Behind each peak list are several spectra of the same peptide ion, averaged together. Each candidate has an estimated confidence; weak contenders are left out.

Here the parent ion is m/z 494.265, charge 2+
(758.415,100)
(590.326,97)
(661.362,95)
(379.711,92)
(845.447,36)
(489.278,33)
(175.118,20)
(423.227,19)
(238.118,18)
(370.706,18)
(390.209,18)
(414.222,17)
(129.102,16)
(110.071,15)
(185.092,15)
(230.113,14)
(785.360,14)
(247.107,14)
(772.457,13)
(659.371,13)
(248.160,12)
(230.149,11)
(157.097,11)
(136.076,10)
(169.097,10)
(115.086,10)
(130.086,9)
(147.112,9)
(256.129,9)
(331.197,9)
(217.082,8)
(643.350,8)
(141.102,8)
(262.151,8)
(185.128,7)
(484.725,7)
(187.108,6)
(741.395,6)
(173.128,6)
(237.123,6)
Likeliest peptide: AASPATVQSR
Confidence: very strong, 99%
Theoretical neutral mass: 986.5145 Da | Intensity explained: 78% | Species: Homo sapiens
Peak labels:
175.118	y1
262.151	y2
390.209	y3
489.278	y4
590.326	y5
661.362	y6
758.415	y7
379.711	y7(2+)
845.447	y8
423.227	y8(2+)
230.113	b3
643.350	y6-18
741.395	y7-17
370.706	y7-18(2+)
414.222	y8-18(2+)
115.086	a2
141.102	int. PA-28
157.097	int. SP-28
169.097	int. PA
185.092	int. SP
238.118	int. ASP-18
256.129	int. ASP

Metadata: Organism of origin: Homo sapiens. Fragmentation was done with HCD.